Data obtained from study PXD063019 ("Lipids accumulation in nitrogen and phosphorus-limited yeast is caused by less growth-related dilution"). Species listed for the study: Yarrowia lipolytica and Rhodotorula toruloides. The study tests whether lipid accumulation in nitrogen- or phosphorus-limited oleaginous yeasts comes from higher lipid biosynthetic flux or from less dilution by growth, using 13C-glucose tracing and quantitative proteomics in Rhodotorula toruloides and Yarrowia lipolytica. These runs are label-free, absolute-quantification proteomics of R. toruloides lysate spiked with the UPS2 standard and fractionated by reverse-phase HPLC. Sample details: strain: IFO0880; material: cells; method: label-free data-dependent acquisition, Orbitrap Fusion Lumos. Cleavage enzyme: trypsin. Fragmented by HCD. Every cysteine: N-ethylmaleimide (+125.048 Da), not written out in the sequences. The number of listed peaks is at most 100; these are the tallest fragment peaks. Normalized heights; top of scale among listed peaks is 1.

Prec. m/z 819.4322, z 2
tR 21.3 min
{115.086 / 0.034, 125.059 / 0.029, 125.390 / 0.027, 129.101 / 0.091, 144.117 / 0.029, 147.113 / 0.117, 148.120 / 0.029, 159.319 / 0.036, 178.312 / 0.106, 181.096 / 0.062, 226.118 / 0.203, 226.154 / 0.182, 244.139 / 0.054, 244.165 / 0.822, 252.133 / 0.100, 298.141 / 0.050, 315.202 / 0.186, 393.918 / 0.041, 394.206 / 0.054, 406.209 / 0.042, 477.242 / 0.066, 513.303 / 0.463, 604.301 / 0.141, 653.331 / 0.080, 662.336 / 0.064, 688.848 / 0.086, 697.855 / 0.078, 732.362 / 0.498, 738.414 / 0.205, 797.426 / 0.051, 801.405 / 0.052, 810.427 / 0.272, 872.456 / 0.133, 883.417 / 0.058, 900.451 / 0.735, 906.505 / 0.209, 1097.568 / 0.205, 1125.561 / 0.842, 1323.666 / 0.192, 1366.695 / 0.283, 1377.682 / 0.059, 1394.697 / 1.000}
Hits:
  RSSSSVQPAPQPTAPK 99%
Modifications: none
Calculated monoisotopic mass: 1636.8533 Da
Precursor error: -2.1 ppm
Intensity explained: 88%
Bonds covered: 8 of 15
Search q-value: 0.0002
Neutral mass: 1636.850 Da
Peak assignments: 147.11 y1+, 244.17 y2+, 315.20 y3+, 513.30 y5+, 738.41 y7+, 906.51 y9+, 244.14 b2+, 604.30 b6+, 732.36 b7+, 900.45 b9+, 1125.56 b11+, 1323.67 b13+, 662.34 b13++, 1394.70 b14+, 697.86 b14++, 129.10 y1-H2O+, 226.15 y2-H2O+, 406.21 b8-H2O++, 883.42 b9-NH3+, 653.33 b13-H2O++, 1377.68 b14-NH3+, 688.85 b14-H2O++, 872.46 a9+, 1097.57 a11+, 810.43 parent-H2O++, 226.12 int. QP, 394.21 int. QPAP